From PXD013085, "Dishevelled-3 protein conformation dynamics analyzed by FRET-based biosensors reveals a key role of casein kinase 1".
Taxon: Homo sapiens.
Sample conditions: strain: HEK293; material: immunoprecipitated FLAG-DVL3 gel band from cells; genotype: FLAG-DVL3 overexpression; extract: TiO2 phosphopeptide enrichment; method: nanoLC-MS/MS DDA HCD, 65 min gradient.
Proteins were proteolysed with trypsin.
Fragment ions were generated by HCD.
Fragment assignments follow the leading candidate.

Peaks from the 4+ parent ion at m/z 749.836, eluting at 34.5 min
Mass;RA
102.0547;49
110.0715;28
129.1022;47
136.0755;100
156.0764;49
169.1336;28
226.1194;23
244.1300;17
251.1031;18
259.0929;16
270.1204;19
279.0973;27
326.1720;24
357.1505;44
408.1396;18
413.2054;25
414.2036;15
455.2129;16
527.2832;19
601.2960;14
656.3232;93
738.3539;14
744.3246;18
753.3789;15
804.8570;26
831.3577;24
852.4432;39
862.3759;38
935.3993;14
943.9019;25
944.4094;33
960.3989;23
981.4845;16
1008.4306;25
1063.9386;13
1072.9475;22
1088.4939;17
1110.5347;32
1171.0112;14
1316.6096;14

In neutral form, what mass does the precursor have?
The expression (m/z − 1.00728) × 4 evaluates to 2995.315 Da.

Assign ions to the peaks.
y1 at 156.0764, y2 at 270.1204, y3 at 357.1505, y7 at 744.3246, y8 at 831.3577, y9 at 960.3989, y10 at 1088.4939, y11^2 at 601.2960, y12 at 1316.6096, y14^2 at 804.8570, y15^2 at 862.3759, y16^2 at 943.9019, y17^2 at 1008.4306, y18^2 at 1072.9475, y20^2 at 1171.0112, b2 at 244.1300, b5 at 527.2832, b6 at 656.3232, b7 at 753.3789, b8 at 852.4432, b9 at 981.4845, b10 at 1110.5347, y16-17^2 at 935.3993, y18-18^2 at 1063.9386, b2-18 at 226.1194, int(YD-28) at 251.1031, int(EE) at 259.0929, int(YD) at 279.0973, int(VEP) at 326.1720, int(EYD) at 408.1396, int(PSVE) at 413.2054, int(EPVE) at 455.2129, imm E at 102.0547, imm H at 110.0715, imm Y at 136.0755, y16^2 iso1 at 944.4094

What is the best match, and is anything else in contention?
DKPSVEPVEEYDYEDLKESSNSVSNH, 0.98

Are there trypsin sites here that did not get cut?
1 left uncut: after K17.

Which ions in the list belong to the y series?
y1, y2, y3, y7, y8, y9, y10, y11, y12, y14, y15, y16, y17, y18 and y20.